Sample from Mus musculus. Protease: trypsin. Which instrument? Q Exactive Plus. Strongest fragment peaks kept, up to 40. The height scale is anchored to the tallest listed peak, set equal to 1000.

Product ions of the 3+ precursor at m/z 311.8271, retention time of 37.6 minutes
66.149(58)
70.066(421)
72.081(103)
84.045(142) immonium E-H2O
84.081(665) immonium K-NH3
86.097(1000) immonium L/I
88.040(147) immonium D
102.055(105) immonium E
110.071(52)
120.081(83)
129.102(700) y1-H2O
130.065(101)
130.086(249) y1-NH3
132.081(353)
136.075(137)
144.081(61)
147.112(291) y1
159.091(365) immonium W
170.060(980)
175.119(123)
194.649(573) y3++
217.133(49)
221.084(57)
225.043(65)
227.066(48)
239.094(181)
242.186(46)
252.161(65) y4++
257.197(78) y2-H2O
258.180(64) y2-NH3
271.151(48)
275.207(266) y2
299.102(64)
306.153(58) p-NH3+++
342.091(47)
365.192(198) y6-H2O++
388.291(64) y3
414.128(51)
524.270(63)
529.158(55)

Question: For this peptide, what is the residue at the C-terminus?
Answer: Lysine, written K.

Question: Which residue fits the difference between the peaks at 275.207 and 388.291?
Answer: The residue matching the gap of 113.084 is leucine or isoleucine (L/I), residue mass 113.084.

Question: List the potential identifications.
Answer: WEDDLKK 99%

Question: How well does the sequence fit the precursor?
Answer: We calculate m/z 311.8274, so the error is -0.9 ppm.

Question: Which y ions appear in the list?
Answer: y1, y2, y3 and y4.

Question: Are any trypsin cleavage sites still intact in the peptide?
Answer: Yes: after K6 (1 in all).

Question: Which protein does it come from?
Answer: Protein phosphatase 1 regulatory subunit 12A (Ppp1r12a, Q9DBR7), residues 533 to 539.